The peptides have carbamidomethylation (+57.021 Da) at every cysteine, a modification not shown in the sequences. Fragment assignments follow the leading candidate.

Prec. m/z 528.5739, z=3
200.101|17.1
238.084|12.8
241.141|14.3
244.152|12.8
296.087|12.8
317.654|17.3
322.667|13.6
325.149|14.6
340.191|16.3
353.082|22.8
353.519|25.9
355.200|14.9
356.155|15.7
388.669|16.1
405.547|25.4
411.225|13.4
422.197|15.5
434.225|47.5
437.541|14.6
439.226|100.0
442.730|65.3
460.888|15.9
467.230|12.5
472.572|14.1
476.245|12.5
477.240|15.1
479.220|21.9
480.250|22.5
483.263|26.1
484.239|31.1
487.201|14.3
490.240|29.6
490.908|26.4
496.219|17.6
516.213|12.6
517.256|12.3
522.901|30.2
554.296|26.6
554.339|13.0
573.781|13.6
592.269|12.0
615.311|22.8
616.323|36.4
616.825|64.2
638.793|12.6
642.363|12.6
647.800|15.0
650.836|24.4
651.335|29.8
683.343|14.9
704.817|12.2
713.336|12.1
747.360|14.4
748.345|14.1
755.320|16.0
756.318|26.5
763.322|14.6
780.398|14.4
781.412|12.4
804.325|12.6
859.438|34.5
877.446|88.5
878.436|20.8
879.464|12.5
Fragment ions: 355.200 is y3 | 483.263 is y5 | 554.296 is y6 | 683.343 is y7 | 780.398 is y8 | 877.446 is y9 | 439.226 is y9^2+ | 616.323 is y12^2+ | 353.082 is b3 | 804.325 is b7 | 859.438 is y9-18 | 650.836 is y13-98^2+ | 522.901 is parent-17^3+ | 200.101 is int AGA | 651.335 is y13-98^2+ M+1
ID: ANS(+79.97)PEKPPEAGAAHK
Conf.: 0.99
Mods: phosphorylation on S3; Formula: C64H103N20O25P; Calculated mass: 1582.7141 Da; Precursor mass error: -9.0 ppm; Explained intensity: 35%; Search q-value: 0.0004; Source protein: Leucine-rich repeat and WD repeat-containing protein 1 (LRWD1, Q9UFC0); Position in protein: 210-224; Protein's organism: Homo sapiens; Stretches of unproven order: A1-S3, P4-K6, G11-A12, A13-K15

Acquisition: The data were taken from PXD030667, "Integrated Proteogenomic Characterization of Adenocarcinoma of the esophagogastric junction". Source species: Homo sapiens. Peptides were generated by digestion with trypsin. These spectra were measured on autoflex.